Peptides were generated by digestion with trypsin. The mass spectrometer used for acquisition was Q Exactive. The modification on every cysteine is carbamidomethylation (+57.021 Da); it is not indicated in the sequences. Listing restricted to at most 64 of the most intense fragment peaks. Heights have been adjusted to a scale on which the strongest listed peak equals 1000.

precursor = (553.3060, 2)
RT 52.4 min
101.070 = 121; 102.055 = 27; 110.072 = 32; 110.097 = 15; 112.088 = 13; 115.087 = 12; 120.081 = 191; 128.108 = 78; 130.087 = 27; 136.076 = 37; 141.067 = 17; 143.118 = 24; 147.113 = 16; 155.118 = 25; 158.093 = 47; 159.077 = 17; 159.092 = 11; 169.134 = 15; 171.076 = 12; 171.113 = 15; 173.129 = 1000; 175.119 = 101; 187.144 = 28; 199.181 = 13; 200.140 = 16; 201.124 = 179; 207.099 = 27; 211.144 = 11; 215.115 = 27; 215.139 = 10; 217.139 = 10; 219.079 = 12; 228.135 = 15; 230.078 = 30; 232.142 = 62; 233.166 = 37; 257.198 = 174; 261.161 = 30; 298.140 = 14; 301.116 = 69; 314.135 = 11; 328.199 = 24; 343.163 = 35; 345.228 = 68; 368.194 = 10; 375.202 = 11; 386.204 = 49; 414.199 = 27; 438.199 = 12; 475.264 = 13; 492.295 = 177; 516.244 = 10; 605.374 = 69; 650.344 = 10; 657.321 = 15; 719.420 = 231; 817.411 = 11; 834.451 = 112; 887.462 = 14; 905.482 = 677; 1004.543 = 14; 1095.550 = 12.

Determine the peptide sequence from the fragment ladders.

The precursor ion at m/z 553.3060 carries charge 2+, so its neutral mass is 1104.597 Da.

y ions, from the C-terminus, starting at water plus a proton (19.018):
y1 175.119: +156.101 = R
y2 232.142: +57.023 = G
y3 345.228: +113.086 = L/I
y4 492.295: +147.067 = F
y5 605.374: +113.079 = L/I
y6 719.420: +114.046 = N
y7 834.451: +115.031 = D
y8 905.482: +71.031 = A
y9 1004.543: +99.061 = V
Difference between MH+ and the last y ion: 101.06 = T

The assignment is TVADNLFLGR, and calculation gives its mass as 1104.593 Da. The masses do not tell L from I, so that choice is not read from the ladders.

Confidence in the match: secure
Fragment ions:
m/z 112.088: imm R-NH3
m/z 120.081: imm F
m/z 143.118: int. VA-CO
m/z 158.093: y1-NH3
m/z 171.113: int. VA
m/z 173.129: a2
m/z 175.119: y1
m/z 200.140: int. NL-CO
m/z 201.124: b2
m/z 215.115: y2-NH3
m/z 228.135: int. NL
m/z 230.078: int. DN
m/z 232.142: y2
m/z 233.166: int. LF-CO
m/z 261.161: int. LF
m/z 301.116: int. ADN
m/z 328.199: y3-NH3
m/z 343.163: int. DNL
m/z 345.228: y3
m/z 375.202: int. NLF
m/z 414.199: int. ADNL
m/z 475.264: y4-NH3
m/z 492.295: y4
m/z 605.374: y5
m/z 719.420: y6
m/z 817.411: y7-NH3
m/z 834.451: y7
m/z 887.462: y8-H2O
m/z 905.482: y8
m/z 1004.543: y9